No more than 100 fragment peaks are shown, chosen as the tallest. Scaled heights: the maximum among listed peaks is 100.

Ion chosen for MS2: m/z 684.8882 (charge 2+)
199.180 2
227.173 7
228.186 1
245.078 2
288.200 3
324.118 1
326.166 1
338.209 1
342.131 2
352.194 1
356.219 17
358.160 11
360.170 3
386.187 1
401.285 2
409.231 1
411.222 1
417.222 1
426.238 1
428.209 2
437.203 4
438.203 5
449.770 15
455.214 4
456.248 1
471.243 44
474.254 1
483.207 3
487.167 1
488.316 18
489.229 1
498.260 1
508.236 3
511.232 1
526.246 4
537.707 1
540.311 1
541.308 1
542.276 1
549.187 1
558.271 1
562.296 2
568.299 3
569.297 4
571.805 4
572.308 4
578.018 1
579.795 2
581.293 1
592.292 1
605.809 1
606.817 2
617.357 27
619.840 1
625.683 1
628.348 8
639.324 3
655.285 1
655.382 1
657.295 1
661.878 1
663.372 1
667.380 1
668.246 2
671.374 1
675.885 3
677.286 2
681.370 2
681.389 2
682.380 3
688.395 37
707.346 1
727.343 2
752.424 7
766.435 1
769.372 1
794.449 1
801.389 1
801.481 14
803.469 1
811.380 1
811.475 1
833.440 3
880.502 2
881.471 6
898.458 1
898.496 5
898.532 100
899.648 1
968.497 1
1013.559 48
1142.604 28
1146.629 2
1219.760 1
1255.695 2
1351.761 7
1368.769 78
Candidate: LLEDPLAESLLR, very high
Molecular formula: C61H105N15O20 | Theoretical neutral mass: 1367.7660 Da | Mass error: -3.1 ppm | Matched intensity: 82% | Bond coverage: 10 of 11 | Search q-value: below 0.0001 | Order not fixed by the main ion series: L11-R12
Peak labels: a2 (199.180), b2 (227.173), int(ED) (245.078), y2 (288.200), int(EDP-H2O) (324.118), b3-H2O (338.209), int(EDP) (342.131), b3 (356.219), int(LED) (358.160), y3 (401.285), int(PLAE) (411.222), y8²⁺ (449.770), int(LEDP) (455.214), b4 (471.243), y4 (488.316), b5 (568.299), y10²⁺ (571.805), y10²⁺ isotope (572.308), y5 (617.357), y11-NH3²⁺ (619.840), y11²⁺ (628.348), b6-H2O (663.372), y6-NH3 (671.374), parent-H2O²⁺ (675.885), b6 (681.389), y6 (688.395), b7 (752.424), y7 (801.481), b8 (881.471), y8 (898.532), b9 (968.497), y9 (1013.559), y10 (1142.604), y11 (1255.695), parent (1368.769)

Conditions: Taxon: Akkermansia muciniphila ATCC BAA-835. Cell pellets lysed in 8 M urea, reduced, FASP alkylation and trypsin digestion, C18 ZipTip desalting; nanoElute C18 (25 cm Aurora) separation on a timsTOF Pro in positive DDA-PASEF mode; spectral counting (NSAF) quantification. Recorded for this sample: strain: ATCC BAA-835; treatment: monoculture; medium: BHI base medium; material: cell pellet; time: 24 h. Proteins were subjected to digestion with trypsin. Instrument used: timsTOF Pro.